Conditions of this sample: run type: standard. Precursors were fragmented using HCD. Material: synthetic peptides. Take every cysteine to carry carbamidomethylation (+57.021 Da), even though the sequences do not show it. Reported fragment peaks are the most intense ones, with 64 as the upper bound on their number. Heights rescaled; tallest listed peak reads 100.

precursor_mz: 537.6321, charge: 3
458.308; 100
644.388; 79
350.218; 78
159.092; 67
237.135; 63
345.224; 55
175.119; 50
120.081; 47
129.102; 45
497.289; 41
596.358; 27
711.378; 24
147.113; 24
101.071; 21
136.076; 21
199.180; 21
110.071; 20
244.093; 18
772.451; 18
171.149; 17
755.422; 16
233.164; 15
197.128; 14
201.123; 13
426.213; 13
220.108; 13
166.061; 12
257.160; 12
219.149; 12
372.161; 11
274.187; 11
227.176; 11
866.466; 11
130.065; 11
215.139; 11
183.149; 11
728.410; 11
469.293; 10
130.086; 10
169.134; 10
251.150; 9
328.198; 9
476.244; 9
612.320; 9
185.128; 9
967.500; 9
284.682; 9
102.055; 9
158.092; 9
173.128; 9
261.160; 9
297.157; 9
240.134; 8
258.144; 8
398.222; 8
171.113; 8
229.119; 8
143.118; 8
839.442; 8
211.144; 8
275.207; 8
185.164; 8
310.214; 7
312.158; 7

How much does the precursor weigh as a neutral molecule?
Take the m/z, subtract 1.00728, multiply what remains by 3, and you get 1609.874 Da.

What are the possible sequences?
VHLFVDQQWLAVR (0.99)

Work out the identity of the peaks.
101.071 -> immonium Q, 110.071 -> immonium H, 120.081 -> immonium F, 143.118 -> internal AV-CO, 158.092 -> y1-NH3, 159.092 -> immonium W, 171.113 -> internal AV, 175.119 -> y1, 185.128 -> internal LA, 233.164 -> internal LF-CO, 237.135 -> b2, 244.093 -> internal DQ, 251.150 -> internal HL, 257.160 -> y2-NH3, 261.160 -> internal LF, 274.187 -> y2, 328.198 -> y3-NH3, 345.224 -> y3, 350.218 -> b3, 398.222 -> internal HLF, 458.308 -> y4, 469.293 -> a4, 497.289 -> b4, 596.358 -> b5, 644.388 -> y5, 711.378 -> b6, 755.422 -> y6-NH3, 772.451 -> y6, 839.442 -> b7, 967.500 -> b8